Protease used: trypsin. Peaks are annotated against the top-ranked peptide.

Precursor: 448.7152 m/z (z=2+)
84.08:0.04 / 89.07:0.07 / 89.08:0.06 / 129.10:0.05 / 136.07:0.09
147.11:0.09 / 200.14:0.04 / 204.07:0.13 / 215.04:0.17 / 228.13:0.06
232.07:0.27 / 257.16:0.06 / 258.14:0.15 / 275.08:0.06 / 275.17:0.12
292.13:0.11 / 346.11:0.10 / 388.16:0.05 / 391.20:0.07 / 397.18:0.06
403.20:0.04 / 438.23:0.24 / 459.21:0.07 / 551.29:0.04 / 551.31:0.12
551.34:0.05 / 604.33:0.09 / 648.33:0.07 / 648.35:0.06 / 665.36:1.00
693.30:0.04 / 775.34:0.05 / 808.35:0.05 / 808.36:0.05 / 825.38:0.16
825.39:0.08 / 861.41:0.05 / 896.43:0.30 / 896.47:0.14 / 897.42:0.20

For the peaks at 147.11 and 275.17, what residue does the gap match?
The two peaks differ by 128.06; this matches glutamine (Q), residue mass 128.06.

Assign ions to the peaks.
147.11 y1 +K | 275.17 y2 +Q | 438.23 y3 +Y | 551.31 y4 +L | 665.36 y5 +N | 825.39 y6 +C[Carbamidomethyl] | 232.07 b2 +AC[Carbamidomethyl] | 346.11 b3 +N | 459.21 b4 +L | 257.16 y2-18 | 258.14 y2-17 | 648.33 y5-17 | 808.36 y6-17 | 228.13 internal-NL | 275.08 internal-C[Carbamidomethyl]N | 292.13 internal-YQ | 136.07 imm Y

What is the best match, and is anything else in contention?
AC[Carbamidomethyl]NLYQK
Conf.: secure, 99%

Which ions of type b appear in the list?
b2, b3 and b4.